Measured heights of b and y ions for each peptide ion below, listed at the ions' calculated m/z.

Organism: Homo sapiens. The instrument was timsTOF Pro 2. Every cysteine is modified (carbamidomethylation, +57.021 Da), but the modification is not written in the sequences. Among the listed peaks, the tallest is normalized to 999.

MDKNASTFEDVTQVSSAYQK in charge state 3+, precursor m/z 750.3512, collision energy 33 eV
picco 275.171 int. 234 <y2+> | picco 324.145 int. 187 <b6++> | picco 375.170 int. 484 <b3+> | picco 438.235 int. 484 <y3+> | picco 455.735 int. 180 <y8++> | picco 489.213 int. 336 <b4+> | picco 506.259 int. 585 <y9++> | picco 509.272 int. 414 <y4+> |
picco 512.724 int. 234 <b9++> | picco 560.250 int. 203 <b5+> | picco 570.237 int. 453 <b10++> | picco 596.304 int. 250 <y5+> | picco 647.282 int. 172 <b6+> | picco 670.295 int. 578 <b12++> | picco 683.336 int. 999 <y6+> | picco 734.325 int. 187 <b13++> |
picco 748.329 int. 375 <b7+> | picco 782.404 int. 757 <y7+> | picco 783.859 int. 265 <b14++> | picco 895.398 int. 211 <b8+> | picco 910.463 int. 258 <y8+> | picco 1011.511 int. 328 <y9+> | picco 1024.440 int. 250 <b9+> | picco 1110.579 int. 109 <y10+> |
picco 1139.467 int. 180 <b10+> | picco 1225.606 int. 180 <y11+> | picco 1238.536 int. 86 <b11+> | picco 1339.583 int. 86 <b12+> | picco 1354.649 int. 180 <y12+> | picco 1467.642 int. 101 <b13+> | picco 1501.717 int. 109 <y13+>

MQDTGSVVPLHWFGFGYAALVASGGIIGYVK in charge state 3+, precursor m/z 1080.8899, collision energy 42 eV
picco 466.266 int. 555 <y4+> | picco 579.350 int. 136 <y5+> | picco 818.371 int. 444 <b8+> | picco 893.509 int. 604 <y9+> | picco 961.948 int. 296 <b17++> | picco 964.546 int. 259 <y10+> | picco 997.467 int. 518 <b18++> | picco 1032.985 int. 333 <b19++> |
picco 1063.615 int. 493 <y11+> | picco 1089.527 int. 999 <b20++> | picco 1165.567 int. 136 <b11+> | picco 1176.699 int. 123 <y12+> | picco 1246.607 int. 148 <b24++> | picco 1247.736 int. 271 <y13+> | picco 1261.683 int. 259 <y24++> | picco 1318.773 int. 123 <y14+> |
picco 1331.660 int. 530 <b26++> | picco 1383.244 int. 382 <y27++> | picco 1491.282 int. 567 <y29++>

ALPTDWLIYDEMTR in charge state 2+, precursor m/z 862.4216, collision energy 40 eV
picco 383.229 int. 416 <b4+> | picco 407.207 int. 733 <y3+> | picco 536.250 int. 866 <y4+> | picco 651.277 int. 400 <y5+> | picco 684.335 int. 383 <b6+> | picco 797.419 int. 450 <b7+> | picco 814.340 int. 383 <y6+> | picco 910.503 int. 366 <b8+> |
picco 927.424 int. 166 <y7+> | picco 1040.508 int. 616 <y8+> | picco 1226.587 int. 999 <y9+> | picco 1341.614 int. 516 <y10+> | picco 1442.662 int. 516 <y11+> | picco 1539.715 int. 383 <y12+>

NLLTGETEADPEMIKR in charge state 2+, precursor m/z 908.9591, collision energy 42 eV
picco 228.134 int. 409 <b2+> | picco 303.214 int. 999 <y2+> | picco 341.218 int. 400 <b3+> | picco 416.298 int. 438 <y3+> | picco 442.266 int. 476 <b4+> | picco 499.287 int. 105 <b5+> | picco 547.338 int. 485 <y4+> | picco 628.330 int. 428 <b6+> |
picco 676.381 int. 219 <y5+> | picco 729.378 int. 447 <b7+> | picco 773.434 int. 799 <y6+> | picco 858.420 int. 438 <b8+> | picco 888.461 int. 219 <y7+> | picco 959.498 int. 409 <y8+> | picco 1044.484 int. 105 <b10+> | picco 1088.541 int. 105 <y9+> |
picco 1189.588 int. 247 <y10+> | picco 1318.631 int. 238 <y11+> | picco 1375.652 int. 190 <y12+> | picco 1476.700 int. 476 <y13+> | picco 1589.784 int. 457 <y14+>

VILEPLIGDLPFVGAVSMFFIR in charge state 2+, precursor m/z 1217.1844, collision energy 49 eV
picco 213.160 int. 353 <b2+> | picco 288.203 int. 242 <y2+> | picco 326.244 int. 627 <b3+> | picco 435.271 int. 268 <y3+> | picco 455.286 int. 999 <b4+> | picco 552.339 int. 333 <b5+> | picco 582.340 int. 333 <y4+> | picco 665.423 int. 457 <b6+> |
picco 713.380 int. 300 <y5+> | picco 778.507 int. 274 <b7+> | picco 800.412 int. 424 <y6+> | picco 835.529 int. 209 <b8+> | picco 899.481 int. 157 <y7+> | picco 950.556 int. 229 <b9+> | picco 970.518 int. 144 <y8+> | picco 1027.539 int. 346 <y9+> |
picco 1063.640 int. 137 <b10+> | picco 1126.608 int. 65 <y10+> | picco 1160.693 int. 72 <b11+> | picco 1273.676 int. 85 <y11+> | picco 1307.761 int. 176 <b12+> | picco 1370.729 int. 372 <y12+> | picco 1406.829 int. 65 <b13+> | picco 1463.851 int. 65 <b14+> |
picco 1483.813 int. 72 <y13+> | picco 1598.840 int. 144 <y14+> | picco 1633.956 int. 78 <b16+> | picco 1655.861 int. 65 <y15+>

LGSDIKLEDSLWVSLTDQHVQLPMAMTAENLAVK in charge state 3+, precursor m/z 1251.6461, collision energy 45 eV
picco 373.172 int. 577 <b4+> | picco 544.345 int. 755 <y5+> | picco 879.470 int. 555 <b16++> | picco 940.990 int. 599 <y17++> | picco 971.504 int. 999 <b9+> | picco 1069.542 int. 488 <b19++> | picco 1149.085 int. 488 <y21++> | picco 1171.620 int. 599 <b11+> |
picco 1275.644 int. 777 <y12+> | picco 1391.717 int. 466 <y25++> | picco 1456.768 int. 222 <b13+> | picco 1516.786 int. 289 <y14+>

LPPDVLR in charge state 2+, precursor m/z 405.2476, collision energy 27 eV
picco 387.271 int. 661 <y3+> | picco 423.224 int. 162 <b4+> | picco 502.298 int. 783 <y4+> | picco 522.292 int. 338 <b5+> | picco 599.351 int. 999 <y5+> | picco 696.404 int. 594 <y6+>

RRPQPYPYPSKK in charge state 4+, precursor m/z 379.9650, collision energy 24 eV
picco 269.664 int. 166 <b4++> | picco 275.208 int. 340 <y2+> | picco 313.210 int. 320 <b2+> | picco 318.190 int. 295 <b5++> | picco 362.240 int. 666 <y3+> | picco 399.722 int. 999 <b6++> | picco 410.262 int. 186 <b3+> | picco 448.248 int. 64 <b7++> |
picco 459.293 int. 551 <y4+> | picco 635.374 int. 77 <b5+> | picco 798.437 int. 295 <b6+>

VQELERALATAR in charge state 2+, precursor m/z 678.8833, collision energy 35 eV
picco 228.134 int. 471 <b2+> | picco 357.177 int. 999 <b3+> | picco 470.261 int. 559 <b4+> | picco 599.304 int. 336 <b5+> | picco 758.463 int. 345 <y7+> | picco 887.506 int. 183 <y8+> | picco 939.526 int. 231 <b8+> | picco 1000.590 int. 227 <y9+> |
picco 1111.611 int. 113 <b10+> | picco 1129.632 int. 331 <y10+> | picco 1182.648 int. 48 <b11+>

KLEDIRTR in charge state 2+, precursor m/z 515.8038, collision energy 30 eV
picco 242.186 int. 889 <b2+> | picco 276.167 int. 280 <y2+> | picco 371.229 int. 536 <b3+> | picco 486.256 int. 573 <b4+> | picco 545.352 int. 999 <y4+> | picco 599.340 int. 524 <b5+> | picco 660.379 int. 353 <y5+> | picco 789.421 int. 621 <y6+> |
picco 856.489 int. 609 <b7+> | picco 902.505 int. 597 <y7+>

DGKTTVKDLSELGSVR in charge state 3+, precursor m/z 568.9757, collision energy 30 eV
picco 402.198 int. 749 <b4+> | picco 418.241 int. 479 <y4+> | picco 503.246 int. 479 <b5+> | picco 523.280 int. 666 <b10++> | picco 531.325 int. 479 <y5+> | picco 644.343 int. 541 <b12++> | picco 660.367 int. 999 <y6+> | picco 747.400 int. 708 <y7+> |
picco 1103.605 int. 208 <y10+>

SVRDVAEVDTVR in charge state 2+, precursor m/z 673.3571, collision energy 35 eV
picco 343.209 int. 511 <b3+> | picco 375.235 int. 466 <y3+> | picco 458.236 int. 533 <b4+> | picco 589.330 int. 533 <y5+> | picco 757.384 int. 599 <b7+> | picco 789.410 int. 999 <y7+> | picco 888.479 int. 222 <y8+> | picco 971.479 int. 222 <b9+> |
picco 1003.505 int. 866 <y9+> | picco 1072.527 int. 488 <b10+> | picco 1171.595 int. 533 <b11+>

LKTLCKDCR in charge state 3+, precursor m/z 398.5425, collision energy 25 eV
picco 335.150 int. 999 <y2+> | picco 369.655 int. 591 <y5++> | picco 426.197 int. 655 <y6++> | picco 450.177 int. 612 <y3+> | picco 476.721 int. 526 <y7++> | picco 540.768 int. 741 <y8++> | picco 578.271 int. 462 <y4+> | picco 738.302 int. 526 <y5+> |
picco 851.386 int. 107 <y6+> | picco 952.434 int. 376 <y7+>